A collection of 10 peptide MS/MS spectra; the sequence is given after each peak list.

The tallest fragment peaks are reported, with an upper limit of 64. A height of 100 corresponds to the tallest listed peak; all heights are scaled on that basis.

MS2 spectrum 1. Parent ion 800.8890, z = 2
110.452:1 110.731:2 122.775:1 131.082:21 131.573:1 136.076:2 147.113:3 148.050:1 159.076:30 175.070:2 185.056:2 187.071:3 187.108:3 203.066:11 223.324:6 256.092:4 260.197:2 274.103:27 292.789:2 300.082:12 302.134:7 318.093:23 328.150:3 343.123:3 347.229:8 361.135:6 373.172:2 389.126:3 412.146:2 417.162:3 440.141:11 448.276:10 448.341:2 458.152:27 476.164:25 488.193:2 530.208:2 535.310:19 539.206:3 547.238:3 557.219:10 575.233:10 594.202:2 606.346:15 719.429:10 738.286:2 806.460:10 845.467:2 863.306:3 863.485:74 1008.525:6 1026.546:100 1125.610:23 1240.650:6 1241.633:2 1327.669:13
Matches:
- SADSDVYGSLASTSLK [99%]
Explained intensity: 90%
Source protein: glycerol kinase (BJF96_g3892, A0A2J8C735)
Residues: 230-245
Annotated peaks:
1026.546	y10
863.485	y9
159.076	b2
458.152	b5-H2O
274.103	b3
476.164	b5
318.093	int. DSD
1125.610	y11
131.082	a2
535.310	y5
606.346	y6
1327.669	y13
300.082	int. DSD-H2O
203.066	int. DS
575.233	b6
557.219	b6-H2O
448.276	y4
719.429	y7
806.460	y8
347.229	y3
302.134	int. SDV
1240.650	y12
361.135	b4
256.092	b3-H2O
343.123	b4-H2O
147.113	y1
417.162	int. DSDV
187.071	int. AD
547.238	a6
185.056	int. DS-H2O
260.197	y2
136.076	imm(Y)
845.467	y9-H2O
175.070	int. DS-CO

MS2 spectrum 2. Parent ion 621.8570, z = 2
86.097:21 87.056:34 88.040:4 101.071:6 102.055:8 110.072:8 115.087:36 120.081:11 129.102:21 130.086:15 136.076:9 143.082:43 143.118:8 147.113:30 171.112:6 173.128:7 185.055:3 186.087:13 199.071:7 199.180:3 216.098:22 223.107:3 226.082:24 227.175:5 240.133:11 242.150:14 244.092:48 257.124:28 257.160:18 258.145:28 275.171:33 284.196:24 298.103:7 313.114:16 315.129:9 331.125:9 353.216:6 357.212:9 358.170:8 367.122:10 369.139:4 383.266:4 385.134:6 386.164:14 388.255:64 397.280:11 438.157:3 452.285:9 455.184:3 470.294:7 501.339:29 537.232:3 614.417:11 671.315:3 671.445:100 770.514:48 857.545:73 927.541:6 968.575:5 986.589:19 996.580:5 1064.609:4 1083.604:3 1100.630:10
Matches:
- AANESVGLILQK [99%]
Explained intensity: 87%
Source protein: UDP-N-acetylglucosamine diphosphorylase (BJF96_g807, A0A2J8F5S4)
Residues: 310-321
Annotated peaks:
671.445	y6
857.545	y8
388.255	y3
244.092	int. NE
770.514	y7
143.082	b2
115.087	a2
87.056	imm(N)
275.171	y2
147.113	y1
501.339	y4
257.124	b3
258.145	y2-NH3
226.082	int. NE-H2O
284.196	int. GLI
216.098	int. NE-CO
86.097	imm(L/I)
129.102	y1-H2O
986.589	y9
257.160	y2-H2O
313.114	int. NES-H2O
130.086	y1-NH3
242.150	int. LQ
386.164	b4
186.087	int. AN
397.280	int. GLIL
614.417	y5
1100.630	y10
315.129	int. ANE
331.125	int. NES
357.212	int. SVGL
102.055	imm(E)
358.170	a4
143.118	int. GL-CO
101.071	imm(Q)
171.112	int. GL
227.175	int. LI
968.575	y9-H2O
383.266	int. VGLI
369.139	b4-NH3
455.184	b5-H2O
199.180	int. LI-CO
1083.604	y10-NH3

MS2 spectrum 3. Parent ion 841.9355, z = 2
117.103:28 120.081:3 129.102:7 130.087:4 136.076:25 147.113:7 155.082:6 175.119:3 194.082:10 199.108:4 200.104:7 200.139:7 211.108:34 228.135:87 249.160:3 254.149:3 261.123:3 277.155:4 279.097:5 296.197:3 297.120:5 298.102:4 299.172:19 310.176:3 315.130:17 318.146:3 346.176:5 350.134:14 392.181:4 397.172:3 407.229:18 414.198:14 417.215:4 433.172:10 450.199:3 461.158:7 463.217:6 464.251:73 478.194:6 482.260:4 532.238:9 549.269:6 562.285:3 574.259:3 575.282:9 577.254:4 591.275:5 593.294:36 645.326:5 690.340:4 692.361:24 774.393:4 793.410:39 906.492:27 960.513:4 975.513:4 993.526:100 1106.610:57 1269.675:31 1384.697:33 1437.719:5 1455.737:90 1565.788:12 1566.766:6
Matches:
- VQADYLSLTVEGPYK [99%]
Explained intensity: 86%
Source protein: Adenosylhomocysteinase (BJF96_g5168, A0A2J8F7L7)
Residues: 429-443
Annotated peaks:
993.526	y9
1455.737	y13
228.135	b2
464.251	y4
1106.610	y10
793.410	y7
593.294	y5
211.108	b2-NH3
1384.697	y12
1269.675	y11
906.492	y8
136.076	imm(Y)
692.361	y6
299.172	b3
407.229	y3
315.130	int. QAD
350.134	int. ADY
414.198	b4
1565.788	y14-H2O
575.282	y5-H2O
129.102	y1-H2O
200.104	int. QA
147.113	y1
200.139	a2
1566.766	y14-NH3
463.217	int. ADYL
478.194	int. QADY
155.082	int. GP
1437.719	y13-H2O
279.097	int. DY
975.513	y9-H2O
392.181	int. DYL
690.340	b6
277.155	int. YL
130.087	y1-NH3
249.160	int. YL-CO
310.176	y2
397.172	b4-NH3
261.123	int. PY
318.146	int. GPY

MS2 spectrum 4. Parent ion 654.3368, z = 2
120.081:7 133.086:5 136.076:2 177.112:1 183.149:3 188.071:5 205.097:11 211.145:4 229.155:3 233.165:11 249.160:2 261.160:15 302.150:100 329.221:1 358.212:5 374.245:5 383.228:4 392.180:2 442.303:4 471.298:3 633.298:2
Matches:
- FLLYDGSPLPW [90%]
Explained intensity: 82%
Annotated peaks:
302.150	y2
261.160	b2
205.097	y1
233.165	a2
120.081	imm(F)
374.245	b3
211.145	int. PL
183.149	int. PL-CO
136.076	imm(Y)
392.180	int. LYD

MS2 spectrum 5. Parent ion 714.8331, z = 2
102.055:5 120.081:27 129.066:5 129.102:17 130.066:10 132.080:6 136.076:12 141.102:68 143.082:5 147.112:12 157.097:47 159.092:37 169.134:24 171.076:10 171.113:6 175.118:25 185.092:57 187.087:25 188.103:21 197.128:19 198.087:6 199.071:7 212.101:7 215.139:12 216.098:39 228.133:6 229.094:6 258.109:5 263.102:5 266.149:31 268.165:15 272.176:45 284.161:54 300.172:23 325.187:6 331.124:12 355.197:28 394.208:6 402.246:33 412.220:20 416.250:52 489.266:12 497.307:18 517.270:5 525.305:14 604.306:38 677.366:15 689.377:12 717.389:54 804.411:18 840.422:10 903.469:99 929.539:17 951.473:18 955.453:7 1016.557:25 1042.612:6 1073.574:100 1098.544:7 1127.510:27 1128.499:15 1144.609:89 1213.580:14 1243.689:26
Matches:
- NTDFFDSLNVEK [90%]
Explained intensity: 15%
Source protein: galacturonan 1,4-alpha-galacturonidase (BJF96_g764, A0A2J8CJF8)
Residues: 229-240
Annotated peaks:
216.098	b2
120.081	imm(F)
188.103	a2
951.473	y8
804.411	y7
129.102	y1-H2O
1213.580	y10
489.266	y4
689.377	y6
147.112	y1
331.124	b3
199.071	b2-NH3
1098.544	y9
198.087	b2-H2O
102.055	imm(E)

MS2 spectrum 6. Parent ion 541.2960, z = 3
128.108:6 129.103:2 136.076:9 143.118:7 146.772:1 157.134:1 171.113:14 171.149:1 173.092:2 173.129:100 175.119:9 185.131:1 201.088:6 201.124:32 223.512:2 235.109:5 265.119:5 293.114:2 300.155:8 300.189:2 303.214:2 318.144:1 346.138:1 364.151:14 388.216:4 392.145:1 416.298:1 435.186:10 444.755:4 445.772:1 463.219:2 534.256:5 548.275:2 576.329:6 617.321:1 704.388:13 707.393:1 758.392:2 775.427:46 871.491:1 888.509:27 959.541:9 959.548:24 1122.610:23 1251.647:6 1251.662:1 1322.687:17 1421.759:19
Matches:
- TVVAEYAIAQC(+57.02)LKR [99%]
Explained intensity: 92%
Annotated peaks:
173.129	a2
775.427	y6
201.124	b2
888.509	y7
959.548	y8
1122.610	y9
1421.759	y12
1322.687	y11
171.113	int. VA
364.151	int. AEY
704.388	y5
435.186	int. AEYA
175.119	y1
136.076	imm(Y)
300.155	int. VAE
143.118	int. VA-CO
576.329	y4
201.088	int. AE
1251.647	y10
265.119	int. EY-CO
235.109	int. YA
444.755	y7++
388.216	y6++
303.214	y2
173.092	int. AE-CO
300.189	b3
293.114	int. EY
758.392	y6-NH3
463.219	int. VAEY
346.138	int. AEY-H2O
416.298	y3
617.321	y10-H2O++

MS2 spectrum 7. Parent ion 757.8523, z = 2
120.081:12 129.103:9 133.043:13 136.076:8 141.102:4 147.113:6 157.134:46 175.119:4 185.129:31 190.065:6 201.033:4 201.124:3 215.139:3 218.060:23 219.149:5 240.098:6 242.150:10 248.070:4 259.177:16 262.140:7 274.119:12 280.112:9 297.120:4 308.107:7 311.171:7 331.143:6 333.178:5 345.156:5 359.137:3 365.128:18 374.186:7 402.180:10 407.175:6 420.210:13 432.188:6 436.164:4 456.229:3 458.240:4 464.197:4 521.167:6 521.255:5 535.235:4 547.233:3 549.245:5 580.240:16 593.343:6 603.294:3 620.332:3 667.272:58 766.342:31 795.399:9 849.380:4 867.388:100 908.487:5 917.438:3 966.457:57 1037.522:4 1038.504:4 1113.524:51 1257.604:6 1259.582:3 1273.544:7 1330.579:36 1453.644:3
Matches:
- ALGC(+57.02)FVTVSC(+57.02)SADK [99%]
Explained intensity: 79%
Source protein: Enoyl reductase (ER) domain-containing protein (BJF96_g7692, A0A2J8BW76)
Residues: 176-189
Annotated peaks:
867.388	y8
667.272	y6
966.457	y9
1113.524	y10
157.134	a2
1330.579	y12
185.129	b2
766.342	y7
218.060	int. GC(+57.02)
365.128	int. GC(+57.02)F
580.240	y5
420.210	y4
133.043	imm(C(cam))
120.081	imm(F)
402.180	b4
242.150	b3
280.112	int. C(+57.02)F-CO
129.103	y1-H2O
308.107	int. C(+57.02)F
262.140	y2
374.186	a4
331.143	int. LGC(+57.02)
147.113	y1
190.065	int. GC(+57.02)-CO
407.175	int. C(+57.02)FV
521.255	a5
333.178	y3
549.245	b5
464.197	int. GC(+57.02)FV
248.070	int. SC(+57.02)
849.380	y8-H2O
201.124	int. VT

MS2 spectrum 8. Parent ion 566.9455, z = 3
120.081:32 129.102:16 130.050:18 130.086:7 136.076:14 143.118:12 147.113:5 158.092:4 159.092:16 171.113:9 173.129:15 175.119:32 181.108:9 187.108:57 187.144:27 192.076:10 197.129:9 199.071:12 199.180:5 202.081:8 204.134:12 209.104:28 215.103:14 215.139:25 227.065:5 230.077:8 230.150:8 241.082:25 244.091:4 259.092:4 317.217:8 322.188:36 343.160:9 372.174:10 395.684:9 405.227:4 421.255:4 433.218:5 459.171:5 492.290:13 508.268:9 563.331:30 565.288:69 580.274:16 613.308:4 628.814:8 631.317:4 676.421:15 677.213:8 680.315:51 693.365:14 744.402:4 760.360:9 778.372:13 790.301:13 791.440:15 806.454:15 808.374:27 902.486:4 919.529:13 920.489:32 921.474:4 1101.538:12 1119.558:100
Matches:
- (+42.01)-SEIAHPTIQDGWFR [99%]
Explained intensity: 58%
Source protein: PABS domain-containing protein (BJF96_g7138, A0A444S2T1)
Residues: 2-15
Annotated peaks:
1119.558	y9
565.288	y4
680.315	y5
322.188	y2
120.081	imm(F)
175.119	y1
209.104	int. AH
187.144	int. TI-CO
808.374	y6
215.139	int. TI
241.082	b2-H2O
130.050	b1
580.274	b5
159.092	imm(W)
778.372	b7
1101.538	y9-H2O
372.174	b3
181.108	int. AH-CO
395.684	y6-H2O++
760.360	b7-H2O
508.268	y3
197.129	int. TI-H2O
628.814	y10++
244.091	int. QD
259.092	b2
158.092	y1-NH3

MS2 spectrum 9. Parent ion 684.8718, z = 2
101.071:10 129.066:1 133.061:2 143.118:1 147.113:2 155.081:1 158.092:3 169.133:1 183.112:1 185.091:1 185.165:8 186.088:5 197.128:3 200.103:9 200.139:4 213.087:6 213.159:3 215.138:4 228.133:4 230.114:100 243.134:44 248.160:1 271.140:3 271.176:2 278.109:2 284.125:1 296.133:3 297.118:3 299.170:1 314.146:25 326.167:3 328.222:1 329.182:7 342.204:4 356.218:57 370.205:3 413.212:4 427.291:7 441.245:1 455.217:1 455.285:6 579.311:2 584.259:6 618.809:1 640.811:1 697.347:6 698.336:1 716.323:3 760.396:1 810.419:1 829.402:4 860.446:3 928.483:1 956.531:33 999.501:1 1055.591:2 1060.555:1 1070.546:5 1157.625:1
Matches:
- NAQVPVEEEILK [90%]
Explained intensity: 22%
Source protein: PCI domain-containing protein (BJF96_g5360, A0A2J8D104)
Residues: 318-329
Annotated peaks:
956.531	y8
314.146	b3
101.071	imm(Q)
186.088	b2
413.212	b4
158.092	a2
297.118	b3-NH3
296.133	b3-H2O
1055.591	y9
147.113	y1
760.396	y6

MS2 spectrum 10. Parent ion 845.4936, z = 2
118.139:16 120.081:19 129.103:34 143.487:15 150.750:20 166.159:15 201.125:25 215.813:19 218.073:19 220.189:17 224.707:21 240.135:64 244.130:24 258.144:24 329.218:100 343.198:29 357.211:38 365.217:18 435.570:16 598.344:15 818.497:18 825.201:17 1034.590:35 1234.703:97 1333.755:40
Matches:
- LSGVVSLTDILNLFAK [90%]
Explained intensity: 75%
Annotated peaks:
329.218	a4
1234.703	y11
240.135	b3-H2O
1333.755	y12
357.211	b4
1034.590	y9
129.103	y1-H2O
343.198	int. SGVV
201.125	b2
244.130	int. SGV
258.144	b3
120.081	imm(F)
365.217	y3
818.497	y7

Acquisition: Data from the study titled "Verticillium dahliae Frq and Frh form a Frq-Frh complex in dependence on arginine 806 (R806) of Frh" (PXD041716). The biological material was derived from Verticillium dahliae JR2. Proteolysis was carried out with trypsin. Acquired on Q Exactive HF. Where isotope peaks gave a fragment's charge, it was converted to its singly charged m/z.